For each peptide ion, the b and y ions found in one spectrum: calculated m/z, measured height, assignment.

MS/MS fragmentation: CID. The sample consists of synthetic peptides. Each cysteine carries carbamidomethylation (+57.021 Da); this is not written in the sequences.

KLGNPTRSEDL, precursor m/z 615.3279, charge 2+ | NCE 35
242.1863 33 b2
247.1288 17 y2
299.2078 26 b3
306.1792 1 b6++
310.1559 1 y5++
376.1714 3 y3
384.2298 17 b7++
409.2061 12 y7++
413.2507 41 b4
427.7458 12 b8++
463.2035 10 y4
466.2276 5 y8++
492.2671 169 b9++
510.3035 5 b5
549.7805 999 b10++
551.2804 31 y10++
619.3046 2 y5
720.3522 26 y6
767.4523 43 b7
817.4050 577 y7
854.4843 9 b8
931.4479 74 y8
983.5269 15 b9
988.4694 523 y9
1098.5538 5 b10
1101.5535 323 y10

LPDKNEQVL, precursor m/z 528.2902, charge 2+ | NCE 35
211.1441 41 b2
231.1703 84 y2
284.6581 6 b5++
326.1711 34 b3
349.1794 30 b6++
359.2289 15 y3
413.2087 113 b7++
423.2218 13 y7++
454.2660 643 b4
462.7429 683 b8++
471.7482 999 y8++
488.2715 11 y4
568.3090 32 b5
602.3144 7 y5
697.3515 60 b6
730.4094 28 y6
825.4101 280 b7
845.4363 127 y7
924.4785 70 b8
942.4891 60 y8

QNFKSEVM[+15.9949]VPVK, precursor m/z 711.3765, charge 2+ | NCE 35
243.1088 74 b2
246.1812 5 y2
343.2340 531 y3
367.6770 14 b6++
390.1772 90 b3
409.2280 34 y7++
417.2112 25 b7++
442.3024 115 y4
452.7440 51 y8++
516.7916 136 y9++
518.2722 48 b4
540.2631 60 b9++
589.3378 406 y5
590.3257 467 y10++
605.3042 106 b5
638.3237 290 b11++
647.3472 516 y11++
688.4062 999 y6
734.3468 110 b6
817.4488 259 y7
833.4152 64 b7
904.4808 962 y8
980.4506 97 b8
1032.5758 304 y9
1079.5190 218 b9
1176.5718 11 b10
1179.6442 171 y10
1275.6401 161 b11
1293.6871 76 y11

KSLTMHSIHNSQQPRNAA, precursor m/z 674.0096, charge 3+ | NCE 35
216.1217 10 y4++
216.1343 10 b2
275.1350 5 y3
281.1569 6 b5++
329.2183 14 b3
392.7067 3 y7++
393.2024 14 b7++
430.2660 23 b4
431.2361 24 y4
436.2227 11 y8++
449.7444 12 b8++
493.2441 17 y9++
518.2739 160 b9++
528.2889 334 y5
561.7736 211 y10++
575.2953 109 b10++
618.3156 37 y11++
618.8113 133 b11++
656.3475 298 y6
661.8316 230 y12++
682.8406 44 b12++
698.3654 50 b6
730.3611 137 y13++
746.8699 237 b13++
784.4060 107 y7
785.3975 68 b7
795.8813 152 y14++
846.4052 256 y15++
871.4380 219 y8
873.4468 40 b15++
898.4815 114 b8
902.9472 191 y16++
930.4683 22 b16++
946.4632 999 y17++
965.9869 102 b17++
985.4810 220 y9
1035.5404 33 b9
1122.5399 61 y10
1149.5834 7 b10
1235.6239 14 y11
1236.6154 13 b11
1322.6560 19 y12
1364.6740 12 b12
1459.7148 3 y13
1492.7325 1 b13
1590.7554 1 y14

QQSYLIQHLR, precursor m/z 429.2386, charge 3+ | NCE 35
175.1190 70 y1
213.1346 60 y3++
257.1244 27 b2
277.1639 135 y4++
288.2030 79 y2
333.7059 658 y5++
344.1565 111 b3
390.2480 753 y6++
425.2619 130 y3
471.7796 545 y7++
499.7563 18 b8++
507.2198 14 b4
515.2957 999 y8++
553.3205 281 y4
556.2984 14 b9++
579.3250 33 y9++
620.3038 40 b5
666.4045 46 y5
733.3879 10 b6
779.4886 5 y6
861.4465 2 b7

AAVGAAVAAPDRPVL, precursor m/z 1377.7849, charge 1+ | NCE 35
441.2456 66 b6
484.3242 999 y4
540.3140 53 b7
599.3511 4 y5
611.3511 121 b8
682.3882 95 b9
696.4039 108 y6
767.4410 125 y7
779.4410 2 b10
838.4781 92 y8
894.4680 4 b11
937.5466 70 y9
1008.5837 87 y10
1050.5691 712 b12
1079.6207 84 y11
1136.6422 92 y12
1147.6218 15 b13
1235.7107 91 y13
1246.6902 409 b14
1306.7478 25 y14

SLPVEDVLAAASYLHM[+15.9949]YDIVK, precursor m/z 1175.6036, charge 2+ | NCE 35
359.2653 40 y3
397.2445 61 b4
474.2922 86 y4
526.2871 13 b5
637.3555 160 y5
641.3141 39 b6
642.8183 5 y10++
678.3369 45 y11++
740.3825 149 b7
749.3740 29 y13++
784.3909 175 y6
805.9160 97 y14++
853.4666 80 b8
855.4502 192 y15++
857.4294 203 b16++
921.4499 452 y7
924.5037 164 b9
977.4850 347 y17++
995.5408 125 b10
996.4746 171 b18++
1027.0192 85 y18++
1034.5339 489 y8
1066.5779 284 b11
1075.5455 999 y19++
1102.5508 110 b20++
1153.6100 233 b12
1197.5973 202 y9
1284.6293 570 y10
1316.6732 32 b13
1355.6664 742 y11
1426.7035 713 y12
1429.7573 33 b14
1497.7406 703 y13
1566.8163 178 b15
1610.8247 422 y14
1709.8931 105 y15
1713.8517 55 b16
1824.9200 113 y16
1876.9149 44 b17
1953.9626 27 y17
1991.9419 244 b18

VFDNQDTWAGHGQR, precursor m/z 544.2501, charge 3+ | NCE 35
175.1190 6 y1
247.1441 67 b2
249.1326 6 y4++
277.6433 2 y5++
303.1775 2 y2
313.1619 10 y6++
360.1990 9 y3
362.1711 15 b3
406.2015 17 y7++
456.7254 40 y8++
476.2140 9 b4
497.2579 12 y4
514.2388 63 y9++
554.2794 15 y5
578.2681 26 y10++
604.2725 7 b5
625.3165 8 y6
635.2896 102 y11++
636.2756 30 b11++
664.7864 3 b12++
692.8031 999 y12++
719.2995 9 b6
728.8157 3 b13++
766.3373 228 y13++
811.3958 4 y7
820.3472 2 b7
912.4435 5 y8
1006.4265 2 b8
1027.4705 3 y9
1134.4851 1 b10

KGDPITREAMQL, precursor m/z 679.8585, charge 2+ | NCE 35
260.1605 48 y2
301.1506 358 b3
374.1945 10 y6++
391.2010 16 y3
398.2034 5 b4
449.2431 10 b8++
462.2381 17 y4
481.2604 10 y8++
484.7616 22 b9++
511.2875 31 b5
529.7868 18 y9++
550.2819 97 b10++
587.3002 24 y10++
591.2807 35 y5
612.3351 23 b6
614.3112 520 b11++
615.8110 67 y11++
747.3818 38 y6
768.4363 26 b7
848.4294 84 y7
897.4789 54 b8
961.5135 22 y8
968.5160 70 b9
1058.5663 999 y9
1099.5564 138 b10
1173.5933 49 y10
1227.6150 5 b11
1230.6147 169 y11

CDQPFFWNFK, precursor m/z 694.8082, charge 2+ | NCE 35
276.0649 92 b2
294.1812 43 y2
371.1896 1 y5++
404.1234 319 b3
408.2242 130 y3
444.7238 9 y6++
493.2502 22 y7++
501.1762 11 b4
557.2795 47 y8++
594.3035 343 y4
614.7929 3 y9++
648.2446 66 b5
741.3719 190 y5
795.3130 119 b6
888.4403 67 y6
981.3923 74 b7
985.4930 999 y7
1095.4353 38 b8
1113.5516 83 y8
1228.5786 9 y9
1242.5037 26 b9

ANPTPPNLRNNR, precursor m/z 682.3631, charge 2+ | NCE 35
283.1401 38 b3
289.1619 37 y2
384.1878 85 b4
403.2048 87 y3
442.2465 23 y7++
490.7729 683 y8++
538.2858 28 b10++
541.2967 42 y9++
559.3059 163 y4
578.2933 29 b6
589.8231 999 y10++
595.3073 46 b11++
646.8445 103 y11++
692.3362 11 b7
786.4329 14 y6
805.4203 16 b8
883.4857 57 y7
961.5214 72 b9
980.5385 405 y8
1075.5643 55 b10
1081.5861 28 y9
1178.6389 39 y10
1189.6073 208 b11

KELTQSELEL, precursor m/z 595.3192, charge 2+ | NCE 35
258.1448 14 b2
261.1445 112 y2
344.1872 6 b6++
371.2289 177 b3
374.2286 104 y3
408.7085 24 b7++
465.2505 135 b8++
472.2766 170 b4
503.2711 46 y4
529.7719 999 b9++
590.3032 1 y5
600.3351 38 b5
687.3672 69 b6
718.3618 54 y6
816.4098 250 b7
819.4094 133 y7
929.4938 477 b8
932.4935 18 y8
1058.5364 378 b9
1061.5361 6 y9

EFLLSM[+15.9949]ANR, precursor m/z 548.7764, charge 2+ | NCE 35
175.1190 27 y1
254.1208 1 y4++
277.1183 81 b2
289.1619 82 y2
297.6368 2 y5++
354.1789 40 y6++
360.1990 125 y3
390.2024 102 b3
410.7209 126 y7++
484.2551 16 y8++
503.2864 75 b4
507.2344 195 y4
590.3184 18 b5
594.2664 999 y5
707.3505 332 y6
737.3538 15 b6
808.3909 20 b7
820.4346 148 y7
922.4339 14 b8
967.5030 2 y8